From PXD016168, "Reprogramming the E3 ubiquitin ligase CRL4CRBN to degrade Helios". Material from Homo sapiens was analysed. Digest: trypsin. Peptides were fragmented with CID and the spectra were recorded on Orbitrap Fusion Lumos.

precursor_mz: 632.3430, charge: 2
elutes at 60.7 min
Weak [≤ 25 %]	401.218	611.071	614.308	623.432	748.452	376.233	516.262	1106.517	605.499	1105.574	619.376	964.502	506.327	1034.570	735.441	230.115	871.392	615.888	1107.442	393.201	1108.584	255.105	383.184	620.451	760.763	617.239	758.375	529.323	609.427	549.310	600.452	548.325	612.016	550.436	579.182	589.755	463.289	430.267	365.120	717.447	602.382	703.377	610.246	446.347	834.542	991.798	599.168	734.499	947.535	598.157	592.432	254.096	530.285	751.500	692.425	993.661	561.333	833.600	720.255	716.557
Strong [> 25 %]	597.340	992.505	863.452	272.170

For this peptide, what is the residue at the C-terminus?
That is arginine (R).

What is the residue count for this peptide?
8 residues in total.

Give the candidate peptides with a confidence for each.
  [TMT6plex]-YLLEDEPR (prob. 98%)

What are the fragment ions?
b6 992.505 | b5 863.452 | y2 272.170 | y3 401.218 | b4 748.452 | y4 516.262 | b2 506.327 | y6 758.375

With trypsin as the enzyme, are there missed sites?
No, none.